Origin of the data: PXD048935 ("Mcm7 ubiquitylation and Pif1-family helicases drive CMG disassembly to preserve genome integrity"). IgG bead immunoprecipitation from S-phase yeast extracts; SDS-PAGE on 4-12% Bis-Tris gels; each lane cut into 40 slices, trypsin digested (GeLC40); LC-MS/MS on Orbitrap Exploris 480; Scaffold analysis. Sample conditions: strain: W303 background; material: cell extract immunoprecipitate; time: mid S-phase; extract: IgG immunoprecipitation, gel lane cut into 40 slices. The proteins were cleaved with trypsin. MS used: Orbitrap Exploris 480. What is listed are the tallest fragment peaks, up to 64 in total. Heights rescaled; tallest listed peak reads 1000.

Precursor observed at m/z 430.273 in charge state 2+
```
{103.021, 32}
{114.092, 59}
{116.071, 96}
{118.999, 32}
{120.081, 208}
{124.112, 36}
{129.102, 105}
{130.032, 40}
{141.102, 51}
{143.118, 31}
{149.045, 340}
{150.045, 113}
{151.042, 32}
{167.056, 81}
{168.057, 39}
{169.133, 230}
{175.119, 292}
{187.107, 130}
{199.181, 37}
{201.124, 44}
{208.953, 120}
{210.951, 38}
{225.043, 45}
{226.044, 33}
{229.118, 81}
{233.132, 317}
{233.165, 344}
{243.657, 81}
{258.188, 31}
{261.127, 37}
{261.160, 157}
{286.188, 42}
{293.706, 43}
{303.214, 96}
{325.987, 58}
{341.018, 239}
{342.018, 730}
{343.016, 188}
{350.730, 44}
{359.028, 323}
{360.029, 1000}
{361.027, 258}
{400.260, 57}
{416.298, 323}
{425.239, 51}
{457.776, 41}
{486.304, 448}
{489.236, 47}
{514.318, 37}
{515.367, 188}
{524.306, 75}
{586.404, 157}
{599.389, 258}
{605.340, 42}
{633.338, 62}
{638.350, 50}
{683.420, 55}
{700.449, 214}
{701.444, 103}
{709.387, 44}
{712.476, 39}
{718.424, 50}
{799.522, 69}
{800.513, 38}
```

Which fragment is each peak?
175.12 -> y1+, 486.30 -> y4+, 243.66 -> y4++, 599.39 -> y5+, 712.48 -> y6+, 261.16 -> b2+, 233.17 -> a2+, 120.08 -> F immonium

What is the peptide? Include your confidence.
{"FIIPITR": "high"}

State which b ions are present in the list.
b2.

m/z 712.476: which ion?
m/z 712.476 is identified as y6+, representing the last 6 residues (IIPITR), charge 1+.